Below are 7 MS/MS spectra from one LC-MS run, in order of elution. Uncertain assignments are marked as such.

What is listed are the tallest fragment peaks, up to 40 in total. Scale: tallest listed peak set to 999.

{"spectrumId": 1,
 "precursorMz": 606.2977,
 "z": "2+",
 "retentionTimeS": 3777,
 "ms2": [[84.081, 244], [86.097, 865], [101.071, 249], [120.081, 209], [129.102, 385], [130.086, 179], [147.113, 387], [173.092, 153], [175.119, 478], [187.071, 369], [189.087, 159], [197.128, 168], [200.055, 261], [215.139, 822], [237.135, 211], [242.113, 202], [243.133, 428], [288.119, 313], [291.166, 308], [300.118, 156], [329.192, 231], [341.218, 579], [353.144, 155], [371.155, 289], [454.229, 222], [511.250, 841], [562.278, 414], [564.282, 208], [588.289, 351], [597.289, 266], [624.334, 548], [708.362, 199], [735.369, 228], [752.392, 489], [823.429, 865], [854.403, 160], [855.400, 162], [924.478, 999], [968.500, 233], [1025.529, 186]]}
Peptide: AN(deam)TTAQIGYGSK 0.98
Calculated monoisotopic mass: 1210.5830 Da | Backbone bonds with an ion: 9 of 11
Fragment ions:
  924.478 y9
  823.429 y8
  86.097 imm(L/I)
  511.250 y5
  624.334 y6
  752.392 y7
  147.113 y1
  129.102 y1-18
  187.071 b2
  288.119 b3
  291.166 y3
  371.155 b4-18
  597.289 p-18^2
  101.071 imm(Q)
  84.081 imm(K-17)
  735.369 y7-17
  454.229 y4
  1025.529 y10
  130.086 y1-17
  173.092 internal TA

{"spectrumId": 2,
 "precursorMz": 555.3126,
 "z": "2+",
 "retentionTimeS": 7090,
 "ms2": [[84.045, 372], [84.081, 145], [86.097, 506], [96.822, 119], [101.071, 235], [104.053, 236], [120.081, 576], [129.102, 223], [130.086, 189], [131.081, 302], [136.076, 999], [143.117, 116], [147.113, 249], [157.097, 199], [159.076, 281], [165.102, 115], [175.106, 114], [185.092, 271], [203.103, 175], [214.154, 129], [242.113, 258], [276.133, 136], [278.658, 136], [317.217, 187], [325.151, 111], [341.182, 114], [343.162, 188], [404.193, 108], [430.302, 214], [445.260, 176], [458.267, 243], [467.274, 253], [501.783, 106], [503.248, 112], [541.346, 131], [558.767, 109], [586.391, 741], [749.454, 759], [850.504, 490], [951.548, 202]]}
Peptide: ASTTYGVLGIK 0.99
Calculated monoisotopic mass: 1108.6128 Da | Backbone bonds with an ion: 7 of 10 | Cleavage: one end was not made by the enzyme
Fragment ions:
  136.076 imm(Y)
  749.454 y7
  586.391 y6
  86.097 imm(L/I)
  850.504 y8
  131.081 a2
  159.076 b2
  185.092 internal TT-18
  242.113 b3-18
  467.274 y9-18^2
  147.113 y1
  129.102 y1-18
  430.302 y4
  951.548 y9
  157.097 internal GV
  130.086 y1-17
  343.162 b4-18
  317.217 y3
  203.103 internal TT
  84.081 imm(K-17)
  175.106 internal TT-28

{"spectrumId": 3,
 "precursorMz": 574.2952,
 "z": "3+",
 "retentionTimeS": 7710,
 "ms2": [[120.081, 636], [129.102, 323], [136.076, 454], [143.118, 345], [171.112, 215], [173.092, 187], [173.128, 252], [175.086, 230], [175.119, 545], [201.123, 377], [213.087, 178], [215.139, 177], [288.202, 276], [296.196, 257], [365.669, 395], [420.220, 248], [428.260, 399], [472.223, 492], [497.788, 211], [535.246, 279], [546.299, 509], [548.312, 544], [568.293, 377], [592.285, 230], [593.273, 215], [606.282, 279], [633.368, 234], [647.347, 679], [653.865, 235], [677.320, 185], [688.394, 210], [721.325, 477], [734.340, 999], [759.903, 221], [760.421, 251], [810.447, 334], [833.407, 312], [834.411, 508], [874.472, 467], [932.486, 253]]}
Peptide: W(ox)PDPVHVNITGGGVTR 0.40; or anything else 0.60
Fragment ions:
  647.347 y7
  175.119 y1
  546.299 y6
  472.223 b8-18^2
  874.472 y9
  365.669 b6-18^2
  568.293 p-18^3
  653.865 y13^2
  175.086 a1
  759.903 y15^2
  593.273 b5-18

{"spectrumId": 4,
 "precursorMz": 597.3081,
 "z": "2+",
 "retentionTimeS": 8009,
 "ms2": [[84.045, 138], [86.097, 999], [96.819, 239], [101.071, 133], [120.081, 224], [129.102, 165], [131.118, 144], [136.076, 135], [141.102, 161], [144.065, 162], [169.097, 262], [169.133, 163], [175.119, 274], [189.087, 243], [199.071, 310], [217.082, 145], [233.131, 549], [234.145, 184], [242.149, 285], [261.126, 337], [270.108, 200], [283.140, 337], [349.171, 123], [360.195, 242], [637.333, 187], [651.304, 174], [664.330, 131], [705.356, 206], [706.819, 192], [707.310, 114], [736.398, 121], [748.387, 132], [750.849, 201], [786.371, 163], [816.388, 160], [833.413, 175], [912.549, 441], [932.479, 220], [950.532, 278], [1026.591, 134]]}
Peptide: M(ox)LVQGWLDSK at M+1 0.99
Calculated monoisotopic mass: 1191.5958 Da | Backbone bonds with an ion: 5 of 9
Fragment ions:
  86.097 imm(L/I)
  233.131 a2
  261.126 b2
  360.195 b3
  932.479 y8
  705.356 y6
  234.145 y2
  833.413 y7
  129.102 y1-18
  816.388 y7-17
  84.045 imm(Q-17)
  101.071 imm(Q)
  349.171 y3

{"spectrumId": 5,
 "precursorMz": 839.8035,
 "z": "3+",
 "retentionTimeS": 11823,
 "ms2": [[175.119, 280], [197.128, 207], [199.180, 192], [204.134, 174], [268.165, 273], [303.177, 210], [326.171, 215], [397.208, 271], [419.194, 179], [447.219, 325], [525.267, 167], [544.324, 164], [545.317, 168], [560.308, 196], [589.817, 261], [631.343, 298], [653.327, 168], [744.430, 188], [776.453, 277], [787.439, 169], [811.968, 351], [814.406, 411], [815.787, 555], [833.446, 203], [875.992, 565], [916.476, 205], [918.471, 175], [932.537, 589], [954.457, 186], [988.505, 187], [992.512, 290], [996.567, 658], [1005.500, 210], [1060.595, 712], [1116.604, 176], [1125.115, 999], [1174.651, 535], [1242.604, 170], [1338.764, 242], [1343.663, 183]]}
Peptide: APVEQQLQAGRPVLLEIELEGAR at M+1 0.99
Calculated monoisotopic mass: 2515.3758 Da | Backbone bonds with an ion: 14 of 22
Fragment ions:
  1125.115 y20^2
  1060.595 y19^2
  996.567 y18^2
  932.537 y17^2
  875.992 y16^2
  815.787 y22^3
  1174.651 y21^2
  811.968 y15^2
  175.119 y1
  776.453 y14^2
  268.165 b3
  397.208 b4
  589.817 b11^2
  1338.764 y12
  326.171 internal PVE
  303.177 y3
  1005.500 b10-17
  197.128 internal PV
  916.476 y8
  1116.604 y20-17^2
  787.439 y7
  653.327 b6
  525.267 b5

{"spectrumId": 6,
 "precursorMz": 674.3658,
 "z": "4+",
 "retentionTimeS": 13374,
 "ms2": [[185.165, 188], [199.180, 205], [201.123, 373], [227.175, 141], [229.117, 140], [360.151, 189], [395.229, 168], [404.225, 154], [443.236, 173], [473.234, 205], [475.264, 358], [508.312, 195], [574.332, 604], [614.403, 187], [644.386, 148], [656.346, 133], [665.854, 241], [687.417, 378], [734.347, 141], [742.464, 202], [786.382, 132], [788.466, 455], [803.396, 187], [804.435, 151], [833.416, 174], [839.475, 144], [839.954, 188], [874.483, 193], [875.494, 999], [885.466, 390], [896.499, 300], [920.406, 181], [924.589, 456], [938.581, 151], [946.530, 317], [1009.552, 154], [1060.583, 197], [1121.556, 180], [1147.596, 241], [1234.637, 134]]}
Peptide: VM(ox)NLSELVIALRPEVQPGDELNLK at M+1 0.50; or VM(ox)N(deam)LSELVIALRPEVQPGDELNLK 0.10; or anything else 0.40
Deamidation and a 13C precursor both add about 1 Da.
Fragment ions, taking the likeliest candidate:
  885.466 y8
  896.499 y16^2
  839.954 y15^2
  803.396 b7
  443.236 y8^2
  804.435 y14^2

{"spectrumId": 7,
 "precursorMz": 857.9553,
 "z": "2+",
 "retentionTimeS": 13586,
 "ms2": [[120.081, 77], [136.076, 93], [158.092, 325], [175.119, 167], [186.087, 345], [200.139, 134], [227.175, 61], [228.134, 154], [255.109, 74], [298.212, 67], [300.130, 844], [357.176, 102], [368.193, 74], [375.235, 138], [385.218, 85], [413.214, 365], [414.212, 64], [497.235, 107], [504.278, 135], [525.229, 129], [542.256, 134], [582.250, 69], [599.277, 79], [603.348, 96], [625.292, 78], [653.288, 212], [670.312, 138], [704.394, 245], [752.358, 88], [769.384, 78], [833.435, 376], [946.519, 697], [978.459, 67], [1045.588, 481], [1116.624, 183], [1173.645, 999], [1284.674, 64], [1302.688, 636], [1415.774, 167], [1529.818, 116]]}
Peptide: (cam)-GANLEGAVLETVESIR 0.60; or anything else 0.40
Fragment ions:
  1173.645 y11
  300.130 b3
  946.519 y8
  1302.688 y12
  1045.588 y9
  833.435 y7
  413.214 b4
  186.087 b2
  158.092 a2
  704.394 y6
  653.288 b7-17
  1116.624 y10
  1415.774 y13
  175.119 y1
  228.134 internal NL
  670.312 b7
  375.235 y3
  504.278 y4
  542.256 b5
  200.139 internal NL-28
  525.229 b5-17
  1529.818 y14
  357.176 internal NLE
  603.348 y5
  752.358 b8-17
  385.218 a4
  599.277 b6
  769.384 b8
  582.250 b6-17
  1284.674 y12-18

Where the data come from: Sample details: organism: Synechococcus; treatment: cyanophage infection. The enzyme used for digestion was trypsin. The mass spectrometer used was Q Exactive, with HCD as the fragmentation method.